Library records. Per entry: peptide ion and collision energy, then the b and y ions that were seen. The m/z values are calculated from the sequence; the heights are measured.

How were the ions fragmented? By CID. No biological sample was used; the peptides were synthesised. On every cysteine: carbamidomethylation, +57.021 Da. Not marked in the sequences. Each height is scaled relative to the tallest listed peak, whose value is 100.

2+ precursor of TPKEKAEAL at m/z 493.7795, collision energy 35
199.108 5 b2
203.139 9 y2
266.160 1 y5(2+)
292.674 1 b5(2+)
327.203 3 b3
328.192 3 b6(2+)
332.182 1 y3
392.714 14 b7(2+)
394.729 100 y7(2+)
403.219 2 y4
428.232 61 b8(2+)
443.256 36 y8(2+)
456.245 4 b4
531.314 5 y5
584.340 4 b5
655.377 5 b6
660.356 16 y6
784.420 10 b7
788.451 15 y7
855.457 3 b8
885.504 1 y8

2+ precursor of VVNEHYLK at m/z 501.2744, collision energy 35
147.113 2 y1
199.144 14 b2
260.197 4 y2
280.663 1 y4(2+)
290.148 1 b5(2+)
313.187 3 b3
345.184 1 y5(2+)
402.206 33 y6(2+)
423.260 10 y3
428.222 1 b7(2+)
442.230 3 b4
451.740 36 y7(2+)
560.319 13 y4
579.289 6 b5
689.362 11 y5
742.352 8 b6
803.405 100 y6
855.436 18 b7
902.473 7 y7

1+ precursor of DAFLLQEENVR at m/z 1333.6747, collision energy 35
388.230 1 y3
447.224 1 b4
517.273 5 y4
560.308 1 b5
646.315 1 y5
688.366 1 b6
774.374 1 y6
817.409 2 b7
887.458 2 y7
946.452 1 b8
1000.542 3 y8
1060.495 1 b9
1147.611 4 y9
1159.563 4 b10
1218.648 100 y10

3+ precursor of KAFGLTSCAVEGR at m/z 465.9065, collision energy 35
174.108 1 b3(2+)
175.119 3 y1
181.095 1 y3(2+)
200.139 3 b2
202.618 1 b4(2+)
230.629 21 y4(2+)
232.140 35 y2
259.160 1 b5(2+)
266.148 9 y5(2+)
309.684 4 b6(2+)
346.163 28 y6(2+)
347.208 5 b3
353.200 6 b7(2+)
361.183 97 y3
389.679 28 y7(2+)
404.229 3 b4
433.215 35 b8(2+)
440.203 43 y8(2+)
460.251 100 y4
496.745 3 y9(2+)
517.313 37 b5
518.268 66 b10(2+)
525.256 2 y10(2+)
531.289 64 y5
582.790 27 b11(2+)
598.790 9 y11(2+)
611.300 2 b12(2+)
618.361 17 b6
634.309 2 y12(2+)
691.319 15 y6
705.393 12 b7
778.351 3 y7
865.424 8 b8
879.399 1 y8
936.461 16 b9
1035.529 1 b10

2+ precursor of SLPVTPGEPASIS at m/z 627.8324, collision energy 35
201.123 1 b2
219.134 1 y2
298.176 7 b3
306.166 1 y3
377.203 1 y4
397.245 19 b4
474.256 37 y5
498.292 50 b5
595.345 32 b6
603.298 2 y6
652.366 2 b7
660.320 2 y7
757.373 100 y8
781.409 39 b8
858.420 47 y9
878.462 1 b9
949.499 3 b10
957.489 1 y10
1036.531 3 b11
1054.542 1 y11
1149.615 1 b12
1167.626 1 y12

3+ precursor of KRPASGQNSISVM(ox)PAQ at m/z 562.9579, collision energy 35
218.114 1 y2
227.150 1 b4(2+)
285.203 1 b2
299.177 1 b6(2+)
315.166 13 y3
363.206 1 b7(2+)
420.228 1 b8(2+)
453.293 1 b4
462.202 2 y4
463.744 1 b9(2+)
520.286 5 b10(2+)
540.325 1 b5
597.347 1 b6
613.336 6 b12(2+)
648.302 1 y6
686.854 54 b13(2+)
725.405 1 b7
735.380 2 b14(2+)
770.899 100 b15(2+)
779.886 3 y15(2+)
839.448 1 b8
848.418 1 y8
962.461 1 y9
1039.564 1 b10
1090.520 1 y10
1225.665 1 b12

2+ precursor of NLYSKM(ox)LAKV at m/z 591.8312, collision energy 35
228.134 21 b2
246.181 20 y2
289.173 3 y5(2+)
317.218 15 y3
353.220 7 y6(2+)
377.184 5 b6(2+)
391.198 41 b3
396.736 5 y7(2+)
430.302 15 y4
469.244 13 b8(2+)
478.230 73 b4
478.268 73 y8(2+)
533.292 40 b9(2+)
534.810 28 y9(2+)
577.338 25 y5
606.325 3 b5
705.433 12 y6
753.360 7 b6
792.465 48 y7
866.444 19 b7
937.481 100 b8
955.528 63 y8
1065.576 3 b9

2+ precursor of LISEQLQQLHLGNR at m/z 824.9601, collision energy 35
289.162 4 y2
314.207 3 b3
346.183 29 y3
419.238 1 y7(2+)
443.250 2 b4
459.267 43 y4
483.267 5 y8(2+)
539.809 2 y9(2+)
571.309 12 b5
595.830 11 b10(2+)
596.326 100 y5
603.839 8 y10(2+)
652.372 2 b11(2+)
668.360 11 y11(2+)
680.883 3 b12(2+)
684.393 15 b6
709.410 50 y6
711.876 88 y12(2+)
768.418 14 y13(2+)
812.451 13 b7
837.469 40 y7
940.510 15 b8
965.528 49 y8
1053.594 25 b9
1078.612 36 y9
1190.653 39 b10
1206.670 13 y10
1303.737 49 b11
1335.713 5 y11
1360.758 9 b12
1422.745 13 y12
1474.801 8 b13

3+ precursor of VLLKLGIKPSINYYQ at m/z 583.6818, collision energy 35
213.160 2 b2
284.215 1 b5(2+)
310.140 9 y2
326.244 1 b3
369.268 1 b7(2+)
433.315 4 b8(2+)
454.339 1 b4
473.203 2 y3
481.842 1 b9(2+)
506.759 1 y8(2+)
563.301 1 y9(2+)
567.423 2 b5
624.444 1 b6
638.921 10 b12(2+)
648.353 1 y11(2+)
700.330 1 y5
712.401 1 y12(2+)
720.453 30 b13(2+)
737.528 15 b7
768.943 8 y13(2+)
787.362 1 y6
801.984 100 b14(2+)
825.485 1 y14(2+)
865.623 1 b8
884.415 4 y7
962.676 1 b9
1012.510 1 y8
1049.708 1 b10
1125.594 1 y9
1162.792 1 b11
1295.699 1 y11
1423.794 1 y12
1439.898 1 b13